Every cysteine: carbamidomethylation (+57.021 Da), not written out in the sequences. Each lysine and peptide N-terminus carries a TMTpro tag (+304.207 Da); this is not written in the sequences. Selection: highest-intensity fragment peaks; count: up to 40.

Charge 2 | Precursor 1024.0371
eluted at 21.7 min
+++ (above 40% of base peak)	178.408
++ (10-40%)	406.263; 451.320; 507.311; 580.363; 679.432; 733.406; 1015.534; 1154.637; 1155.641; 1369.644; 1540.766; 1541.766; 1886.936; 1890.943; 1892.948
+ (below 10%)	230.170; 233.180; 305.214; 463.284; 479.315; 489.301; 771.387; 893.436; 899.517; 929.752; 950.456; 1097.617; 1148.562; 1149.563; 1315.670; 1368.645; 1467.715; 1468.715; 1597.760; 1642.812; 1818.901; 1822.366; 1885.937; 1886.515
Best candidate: TTPECGPTGYVEK
Confidence: 99%
Molecular formula: C77[13C]14H145N17[15N]4O29S | Monoisotopic mass: 2046.0589 Da | Intensity explained: 44% | Backbone bonds with an ion: 9 of 12 | Protein match: Protein JTB (JTB, O76095) | Neutral mass: 2046.060 Da | Order not shown by the fragments: P3-E4, P7-T8, G9-Y10
Fragment ions: 507.311 -> b2+ | 406.263 -> b1+ | 451.320 -> y1+ | 580.363 -> y2+ | 1540.766 -> y11+ | 1155.641 -> y8+ M+1 | 1154.637 -> y8+ | 679.432 -> y3+ | 1015.534 -> prec-NH3++ | 733.406 -> b4+ | 1097.617 -> y7+ | 1468.715 -> b11+ M+1 | 950.456 -> b6+ | 479.315 -> a2+ | 899.517 -> y5+ | 305.214 -> intact tag | 893.436 -> b5+ | 1149.563 -> b8+ M+1 | 1148.562 -> b8+ | 489.301 -> b2-H2O+ | 1467.715 -> b11+ | 1368.645 -> b10+

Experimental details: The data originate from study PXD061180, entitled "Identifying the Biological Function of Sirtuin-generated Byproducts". This one is from Homo sapiens. Recorded for this sample: strain: HCT116; material: cell lysate; extract: soluble fraction after 48-58 °C heat gradient; multiplexed treatments: water control, O-acetyl-ADP-ribose, ADP-ribose, nicotinamide, NAD, AMP (1 mM each). Proteins were digested with trypsin. Fragmentation was carried out by HCD, with Orbitrap Fusion Lumos as the instrument.